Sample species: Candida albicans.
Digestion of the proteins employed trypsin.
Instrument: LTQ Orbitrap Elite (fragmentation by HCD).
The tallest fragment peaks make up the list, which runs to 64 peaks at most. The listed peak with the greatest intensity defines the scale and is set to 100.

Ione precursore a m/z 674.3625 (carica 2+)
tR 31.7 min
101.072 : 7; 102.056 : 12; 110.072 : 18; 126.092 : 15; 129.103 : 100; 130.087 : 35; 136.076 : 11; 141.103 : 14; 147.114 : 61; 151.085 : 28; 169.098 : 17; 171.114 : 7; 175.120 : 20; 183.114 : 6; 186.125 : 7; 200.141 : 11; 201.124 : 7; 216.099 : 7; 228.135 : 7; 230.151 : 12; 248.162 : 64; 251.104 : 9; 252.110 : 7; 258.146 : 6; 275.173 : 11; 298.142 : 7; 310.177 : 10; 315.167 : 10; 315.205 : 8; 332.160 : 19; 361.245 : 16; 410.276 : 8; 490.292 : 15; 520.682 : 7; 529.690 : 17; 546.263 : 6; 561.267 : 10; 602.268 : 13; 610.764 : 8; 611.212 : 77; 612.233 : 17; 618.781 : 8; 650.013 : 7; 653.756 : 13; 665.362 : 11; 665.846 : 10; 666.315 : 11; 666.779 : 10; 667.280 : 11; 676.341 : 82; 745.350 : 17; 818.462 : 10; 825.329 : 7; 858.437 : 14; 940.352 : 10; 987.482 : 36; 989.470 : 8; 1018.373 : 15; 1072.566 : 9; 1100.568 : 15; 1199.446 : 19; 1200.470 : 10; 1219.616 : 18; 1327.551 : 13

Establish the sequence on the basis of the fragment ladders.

In neutral form, the 2+ precursor at m/z 674.3625 has a mass of 1346.710 Da.

The y series is read from the C-terminus and starts from water plus a proton (19.018):
y1 147.114: +128.096 = K
y2 248.162: +101.048 = T
y3 361.245: +113.083 = L/I
y4 490.292: +129.047 = E
y? 818.462: +328.170 = a gap, left open
y? 1219.616: +401.154 = a gap, left open
Whole peptide (MH+) minus the last y ion: 128.10 = K

b series (read from the N-terminus; start 1.007, a proton):
b2 186.125: +185.118 = a gap that may be G + K (this step gives no order)
b3 315.167: +129.042 = E
b? 745.350: +430.183 = a gap, left open
b? 858.437: +113.087 = L/I
b? 987.482: +129.045 = E
b? 1100.568: +113.086 = L/I
Mass difference, last b ion to MH+ minus H2O: 229.14 = a gap that may be K + T (this step gives no order)

The complement of y 1219.616 lies 57.02 from b 186.125: G
The complement of y 818.462 lies 215.10 from b 315.167: a gap that may be N + T, or Q + S (this step gives no order)
The complement of y 818.462 lies 215.09 from b 745.350: a gap that may be N + T, or Q + S (this step gives no order)

So far the sequence reads KGE[215.10][215.09]LELTK, with masses in place of the unread parts. Leu and Ile weigh the same, so both are written L.

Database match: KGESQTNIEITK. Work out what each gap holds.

- SQ: calculated 215.091, observed 215.10
- TN: calculated 215.091, observed 215.09
Calculated mass 1346.704 Da; observed 1346.710 Da.

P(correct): 99%
Annotated peaks:
| m/z | ion |
|---|---|
| 101.072 | immonium Q |
| 102.056 | immonium E |
| 129.103 | y1-H2O |
| 130.087 | y1-NH3 |
| 147.114 | y1 |
| 169.098 | b2-NH3 |
| 186.125 | b2 |
| 230.151 | y2-H2O |
| 248.162 | y2 |
| 298.142 | b3-NH3 |
| 315.167 | b3 |
| 361.245 | y3 |
| 490.292 | y4 |
| 665.362 | p-H2O²⁺ |
| 665.846 | p-NH3²⁺ |
| 745.350 | b7 |
| 818.462 | y7 |
| 858.437 | b8 |
| 987.482 | b9 |
| 1072.566 | a10 |
| 1100.568 | b10 |
| 1219.616 | y11 |